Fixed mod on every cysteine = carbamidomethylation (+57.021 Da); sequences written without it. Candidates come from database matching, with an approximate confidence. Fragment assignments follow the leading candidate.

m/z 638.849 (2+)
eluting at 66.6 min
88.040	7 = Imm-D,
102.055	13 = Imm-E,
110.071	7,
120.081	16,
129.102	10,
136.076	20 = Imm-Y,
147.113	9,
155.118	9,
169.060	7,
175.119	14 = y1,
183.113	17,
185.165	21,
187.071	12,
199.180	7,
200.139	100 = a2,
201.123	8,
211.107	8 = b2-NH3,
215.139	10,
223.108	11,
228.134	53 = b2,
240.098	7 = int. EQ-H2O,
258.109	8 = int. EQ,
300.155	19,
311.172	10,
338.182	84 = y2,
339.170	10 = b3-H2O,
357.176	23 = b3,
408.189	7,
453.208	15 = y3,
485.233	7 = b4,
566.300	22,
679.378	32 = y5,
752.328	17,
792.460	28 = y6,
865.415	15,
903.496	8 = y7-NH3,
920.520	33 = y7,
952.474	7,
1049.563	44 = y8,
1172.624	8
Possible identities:
1. NLEQLLLDYR (99%)
Modifications: none; Elemental formula: C57H93N15O18; Monoisotopic mass: 1275.6823 Da; Explained intensity: 67%; Bonds covered: 7 of 9; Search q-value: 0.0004; Measured neutral mass: 1275.683 Da; Order not shown by the fragments: N1-L2

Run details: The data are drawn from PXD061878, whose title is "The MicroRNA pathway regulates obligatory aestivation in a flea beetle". The sample was obtained from Psylliodes chrysocephalus. Conditions of this sample: material: whole body, adult females (pool of 4). The digesting enzyme was trypsin. Fragmentation: HCD; instrument: Q Exactive.